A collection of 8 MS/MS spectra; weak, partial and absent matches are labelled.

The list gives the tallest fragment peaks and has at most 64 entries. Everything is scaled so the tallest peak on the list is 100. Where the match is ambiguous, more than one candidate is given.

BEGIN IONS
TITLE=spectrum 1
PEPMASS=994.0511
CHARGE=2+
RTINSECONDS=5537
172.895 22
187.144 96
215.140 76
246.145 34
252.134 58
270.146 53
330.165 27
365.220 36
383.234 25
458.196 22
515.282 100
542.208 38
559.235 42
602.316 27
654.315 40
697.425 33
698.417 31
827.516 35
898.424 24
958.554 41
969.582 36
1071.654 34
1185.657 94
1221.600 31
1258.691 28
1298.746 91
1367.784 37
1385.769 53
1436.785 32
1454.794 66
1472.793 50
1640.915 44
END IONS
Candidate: no peptide assigned

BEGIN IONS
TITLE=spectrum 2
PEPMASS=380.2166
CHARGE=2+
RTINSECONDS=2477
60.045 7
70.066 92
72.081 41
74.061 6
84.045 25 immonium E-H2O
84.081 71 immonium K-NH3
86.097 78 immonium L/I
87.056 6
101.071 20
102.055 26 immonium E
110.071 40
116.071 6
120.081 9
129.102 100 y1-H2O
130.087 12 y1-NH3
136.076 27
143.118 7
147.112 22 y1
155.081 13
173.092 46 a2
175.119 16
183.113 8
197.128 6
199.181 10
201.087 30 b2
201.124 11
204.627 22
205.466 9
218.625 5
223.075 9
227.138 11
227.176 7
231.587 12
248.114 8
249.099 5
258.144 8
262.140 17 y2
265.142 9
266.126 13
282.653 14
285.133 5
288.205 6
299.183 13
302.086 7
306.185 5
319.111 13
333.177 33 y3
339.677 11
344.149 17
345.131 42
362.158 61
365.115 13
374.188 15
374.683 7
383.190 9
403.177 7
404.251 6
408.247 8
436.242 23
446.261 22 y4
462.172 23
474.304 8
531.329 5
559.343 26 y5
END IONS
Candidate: AEIIADK (80%); anything else (20%)

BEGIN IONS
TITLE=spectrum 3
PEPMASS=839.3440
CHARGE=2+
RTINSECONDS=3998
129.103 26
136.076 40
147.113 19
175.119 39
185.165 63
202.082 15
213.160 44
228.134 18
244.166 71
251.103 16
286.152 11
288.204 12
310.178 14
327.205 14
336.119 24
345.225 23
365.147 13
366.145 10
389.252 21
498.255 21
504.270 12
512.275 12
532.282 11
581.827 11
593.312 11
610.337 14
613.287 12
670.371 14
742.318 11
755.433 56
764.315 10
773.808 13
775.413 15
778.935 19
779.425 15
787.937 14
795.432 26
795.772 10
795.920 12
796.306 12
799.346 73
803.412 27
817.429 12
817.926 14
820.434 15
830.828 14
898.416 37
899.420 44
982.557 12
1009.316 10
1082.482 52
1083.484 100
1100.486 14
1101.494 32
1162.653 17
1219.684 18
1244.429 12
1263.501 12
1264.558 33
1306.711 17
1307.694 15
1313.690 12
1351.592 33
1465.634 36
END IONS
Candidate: unknown

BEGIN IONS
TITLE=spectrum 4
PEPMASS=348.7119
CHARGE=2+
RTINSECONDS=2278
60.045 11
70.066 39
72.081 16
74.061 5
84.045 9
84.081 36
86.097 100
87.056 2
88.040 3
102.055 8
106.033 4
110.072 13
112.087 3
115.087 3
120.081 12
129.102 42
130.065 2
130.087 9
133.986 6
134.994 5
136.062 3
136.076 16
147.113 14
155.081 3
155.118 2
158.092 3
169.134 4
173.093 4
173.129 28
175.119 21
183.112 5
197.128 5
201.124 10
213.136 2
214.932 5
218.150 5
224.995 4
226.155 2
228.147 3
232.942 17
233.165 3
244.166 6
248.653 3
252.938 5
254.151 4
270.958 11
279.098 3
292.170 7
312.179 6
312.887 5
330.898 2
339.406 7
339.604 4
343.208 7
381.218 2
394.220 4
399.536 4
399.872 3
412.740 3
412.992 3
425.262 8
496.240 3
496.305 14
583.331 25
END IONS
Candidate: no confident match

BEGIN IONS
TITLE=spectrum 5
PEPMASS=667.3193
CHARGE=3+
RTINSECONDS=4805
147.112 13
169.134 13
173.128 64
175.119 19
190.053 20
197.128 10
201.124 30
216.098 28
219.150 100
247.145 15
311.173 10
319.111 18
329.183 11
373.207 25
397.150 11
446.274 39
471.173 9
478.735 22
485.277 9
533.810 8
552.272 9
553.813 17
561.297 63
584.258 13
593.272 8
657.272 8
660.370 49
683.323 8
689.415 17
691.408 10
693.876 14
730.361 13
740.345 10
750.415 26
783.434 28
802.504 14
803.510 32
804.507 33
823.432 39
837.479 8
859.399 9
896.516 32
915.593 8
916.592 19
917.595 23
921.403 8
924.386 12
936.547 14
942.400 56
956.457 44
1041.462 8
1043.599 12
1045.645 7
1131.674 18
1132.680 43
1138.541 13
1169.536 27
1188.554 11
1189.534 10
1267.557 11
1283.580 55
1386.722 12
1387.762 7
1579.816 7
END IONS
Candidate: not identified

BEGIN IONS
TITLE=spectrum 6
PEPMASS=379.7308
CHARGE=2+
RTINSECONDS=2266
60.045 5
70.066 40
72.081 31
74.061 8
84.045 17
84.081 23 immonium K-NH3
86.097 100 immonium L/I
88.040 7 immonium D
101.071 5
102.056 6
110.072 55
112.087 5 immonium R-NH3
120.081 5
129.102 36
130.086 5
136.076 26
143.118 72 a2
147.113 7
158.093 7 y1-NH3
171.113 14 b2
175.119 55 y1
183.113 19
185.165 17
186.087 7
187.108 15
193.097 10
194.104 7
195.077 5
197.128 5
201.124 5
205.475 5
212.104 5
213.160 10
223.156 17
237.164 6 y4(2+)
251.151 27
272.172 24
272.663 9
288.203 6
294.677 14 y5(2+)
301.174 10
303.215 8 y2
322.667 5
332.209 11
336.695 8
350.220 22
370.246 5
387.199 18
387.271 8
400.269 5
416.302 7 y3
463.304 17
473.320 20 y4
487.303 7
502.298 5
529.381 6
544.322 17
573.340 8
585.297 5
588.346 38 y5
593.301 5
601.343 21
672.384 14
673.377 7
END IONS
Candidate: GLDGLKR (75%); anything else (25%)

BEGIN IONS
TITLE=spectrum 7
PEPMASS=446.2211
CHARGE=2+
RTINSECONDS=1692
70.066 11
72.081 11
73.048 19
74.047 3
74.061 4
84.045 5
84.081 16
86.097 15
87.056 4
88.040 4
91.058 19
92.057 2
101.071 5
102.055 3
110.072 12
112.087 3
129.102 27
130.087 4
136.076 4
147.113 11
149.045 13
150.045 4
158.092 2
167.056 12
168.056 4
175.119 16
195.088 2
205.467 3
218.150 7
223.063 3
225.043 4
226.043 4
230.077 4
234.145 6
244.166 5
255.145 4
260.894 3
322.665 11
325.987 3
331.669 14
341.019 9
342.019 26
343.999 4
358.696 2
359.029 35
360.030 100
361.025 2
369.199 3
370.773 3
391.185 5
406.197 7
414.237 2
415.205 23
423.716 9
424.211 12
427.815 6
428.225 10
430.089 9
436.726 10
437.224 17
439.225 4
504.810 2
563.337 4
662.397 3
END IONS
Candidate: no confident match

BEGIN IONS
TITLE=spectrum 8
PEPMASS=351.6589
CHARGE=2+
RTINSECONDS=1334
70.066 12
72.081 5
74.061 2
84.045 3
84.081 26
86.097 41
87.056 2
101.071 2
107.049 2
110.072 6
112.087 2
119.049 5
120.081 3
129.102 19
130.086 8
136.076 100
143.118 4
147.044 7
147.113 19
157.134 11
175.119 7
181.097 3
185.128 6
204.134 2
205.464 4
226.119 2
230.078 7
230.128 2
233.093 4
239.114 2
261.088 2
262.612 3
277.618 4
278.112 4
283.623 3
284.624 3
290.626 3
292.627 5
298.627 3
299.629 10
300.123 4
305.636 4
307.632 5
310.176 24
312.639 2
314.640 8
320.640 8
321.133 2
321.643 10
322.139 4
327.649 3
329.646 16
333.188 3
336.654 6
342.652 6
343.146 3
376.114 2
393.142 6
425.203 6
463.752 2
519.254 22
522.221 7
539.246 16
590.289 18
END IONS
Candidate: no reliable match

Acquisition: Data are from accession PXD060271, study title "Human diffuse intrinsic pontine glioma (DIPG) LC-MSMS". Sample from Homo sapiens. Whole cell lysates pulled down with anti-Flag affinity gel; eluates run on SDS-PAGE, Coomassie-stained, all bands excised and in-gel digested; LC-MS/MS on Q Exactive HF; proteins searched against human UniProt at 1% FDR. The enzyme used for digestion was trypsin. The fragmentation method was HCD, and the measurements were made on Q Exactive HF.